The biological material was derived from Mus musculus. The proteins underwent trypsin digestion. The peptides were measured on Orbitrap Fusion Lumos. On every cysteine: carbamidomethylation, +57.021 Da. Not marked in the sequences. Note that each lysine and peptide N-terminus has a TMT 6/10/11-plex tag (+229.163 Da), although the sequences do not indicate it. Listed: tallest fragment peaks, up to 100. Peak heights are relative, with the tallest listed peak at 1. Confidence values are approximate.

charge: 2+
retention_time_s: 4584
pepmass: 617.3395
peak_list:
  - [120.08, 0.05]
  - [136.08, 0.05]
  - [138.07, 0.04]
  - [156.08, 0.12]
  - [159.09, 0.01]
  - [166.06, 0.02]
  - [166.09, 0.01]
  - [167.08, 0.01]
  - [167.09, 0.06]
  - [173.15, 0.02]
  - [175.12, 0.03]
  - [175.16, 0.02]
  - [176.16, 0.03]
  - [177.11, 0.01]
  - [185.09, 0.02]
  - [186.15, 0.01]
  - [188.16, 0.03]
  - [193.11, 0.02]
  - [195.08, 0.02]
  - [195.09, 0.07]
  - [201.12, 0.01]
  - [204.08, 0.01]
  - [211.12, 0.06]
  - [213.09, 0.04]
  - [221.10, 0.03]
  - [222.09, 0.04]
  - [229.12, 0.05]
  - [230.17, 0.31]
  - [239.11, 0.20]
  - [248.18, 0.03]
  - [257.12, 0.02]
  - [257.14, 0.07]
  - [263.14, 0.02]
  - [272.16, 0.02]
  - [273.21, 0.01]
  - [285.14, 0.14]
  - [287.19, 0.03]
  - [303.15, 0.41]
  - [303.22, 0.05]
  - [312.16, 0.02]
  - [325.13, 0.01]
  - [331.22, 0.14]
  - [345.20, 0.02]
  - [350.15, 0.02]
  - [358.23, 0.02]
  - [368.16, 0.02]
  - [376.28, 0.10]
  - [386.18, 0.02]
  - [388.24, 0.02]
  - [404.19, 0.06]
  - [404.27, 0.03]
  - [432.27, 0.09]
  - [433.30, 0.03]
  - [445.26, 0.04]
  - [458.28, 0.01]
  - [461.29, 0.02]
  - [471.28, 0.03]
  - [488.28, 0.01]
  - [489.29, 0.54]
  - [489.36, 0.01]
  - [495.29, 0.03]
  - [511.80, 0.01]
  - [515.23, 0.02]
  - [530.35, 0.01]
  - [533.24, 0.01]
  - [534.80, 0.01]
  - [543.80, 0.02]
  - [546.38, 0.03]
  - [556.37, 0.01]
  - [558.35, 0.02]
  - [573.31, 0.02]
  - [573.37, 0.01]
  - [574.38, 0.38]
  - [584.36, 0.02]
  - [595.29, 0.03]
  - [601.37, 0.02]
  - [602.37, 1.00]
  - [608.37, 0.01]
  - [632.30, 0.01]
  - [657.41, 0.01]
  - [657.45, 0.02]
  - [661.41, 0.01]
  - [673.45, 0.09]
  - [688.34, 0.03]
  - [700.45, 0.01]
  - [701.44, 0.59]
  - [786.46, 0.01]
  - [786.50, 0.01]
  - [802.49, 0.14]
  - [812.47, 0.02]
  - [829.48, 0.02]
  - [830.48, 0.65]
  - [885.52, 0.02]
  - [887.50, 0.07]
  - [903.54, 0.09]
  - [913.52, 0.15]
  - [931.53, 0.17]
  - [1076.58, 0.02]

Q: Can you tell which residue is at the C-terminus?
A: Phenylalanine [F].

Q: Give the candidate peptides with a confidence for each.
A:
- TTGIVETHF 99%

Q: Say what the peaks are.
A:
166.09 y1+
303.15 y2+
404.19 y3+
533.24 y4+
632.30 y5+
331.22 b1+
432.27 b2+
489.29 b3+
602.37 b4+
701.44 b5+
830.48 b6+
931.53 b7+
534.80 b8++
285.14 y2-H2O+
386.18 y3-H2O+
515.23 y4-H2O+
471.28 b3-H2O+
584.36 b4-H2O+
812.47 b6-H2O+
913.52 b7-H2O+
303.22 a1+
404.27 a2+
461.29 a3+
574.38 a4+
673.45 a5+
802.49 a6+
903.54 a7+
201.12 VE-CO internal
211.12 TH-CO internal
221.10 TH-H2O internal
229.12 VE internal
239.11 TH internal
272.16 TGI internal
350.15 ETH-H2O internal
368.16 ETH internal
120.08 imm(F)
230.17 intact tag

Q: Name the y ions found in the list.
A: y1, y2, y3, y4 and y5.

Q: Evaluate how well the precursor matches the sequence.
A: Calc. m/z 617.3375, error +3.3 ppm.

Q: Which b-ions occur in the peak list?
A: b1, b2, b3, b4, b5, b6, b7 and b8.